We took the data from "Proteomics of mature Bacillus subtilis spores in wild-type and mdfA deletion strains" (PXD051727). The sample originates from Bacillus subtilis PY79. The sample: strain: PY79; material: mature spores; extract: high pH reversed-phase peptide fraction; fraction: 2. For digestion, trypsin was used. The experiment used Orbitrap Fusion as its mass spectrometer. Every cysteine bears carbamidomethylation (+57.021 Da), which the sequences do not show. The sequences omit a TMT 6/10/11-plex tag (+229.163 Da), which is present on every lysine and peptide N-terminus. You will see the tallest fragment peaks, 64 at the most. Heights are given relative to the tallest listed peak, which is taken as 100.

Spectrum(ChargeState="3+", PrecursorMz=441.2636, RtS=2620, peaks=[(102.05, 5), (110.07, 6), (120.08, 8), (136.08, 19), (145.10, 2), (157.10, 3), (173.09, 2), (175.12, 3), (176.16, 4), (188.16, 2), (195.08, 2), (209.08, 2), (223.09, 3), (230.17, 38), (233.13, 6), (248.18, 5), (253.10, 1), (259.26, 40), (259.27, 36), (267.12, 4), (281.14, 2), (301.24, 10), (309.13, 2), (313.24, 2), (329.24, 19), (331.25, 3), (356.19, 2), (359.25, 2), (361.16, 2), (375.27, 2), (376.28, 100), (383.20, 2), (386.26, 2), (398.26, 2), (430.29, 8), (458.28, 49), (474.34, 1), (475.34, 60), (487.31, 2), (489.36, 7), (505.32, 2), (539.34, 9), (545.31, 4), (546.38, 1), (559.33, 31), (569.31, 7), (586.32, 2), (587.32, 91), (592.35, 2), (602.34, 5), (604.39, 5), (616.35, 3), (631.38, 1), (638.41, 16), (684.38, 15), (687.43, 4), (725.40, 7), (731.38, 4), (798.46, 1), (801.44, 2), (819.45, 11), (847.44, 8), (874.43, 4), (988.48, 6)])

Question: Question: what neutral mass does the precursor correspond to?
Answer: 1320.769 Da, calculated as (m/z − 1.00728) × 3.

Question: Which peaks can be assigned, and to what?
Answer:
imm(E) 102.05
imm(Y) 136.08
tag ion 230.17
a1 301.24
b1 329.24
y1-NH3 359.25
y1 376.28
a2 430.29
b2 458.28
y2 475.34
a3 559.33
b3-H2O 569.31
b3 587.32
y3 638.41
b4 684.38
a5 819.45
b5 847.44

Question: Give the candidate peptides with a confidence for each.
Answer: VEEPYVK
Posterior probability: 0.99

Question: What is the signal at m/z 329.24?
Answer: The annotation at m/z 329.24 is b1, which stands for the first residue (V), charge 1+.

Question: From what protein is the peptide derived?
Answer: Elongation factor 4 (lepA, P37949), residues 409 to 415.

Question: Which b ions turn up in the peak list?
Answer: b1, b2, b3, b4 and b5.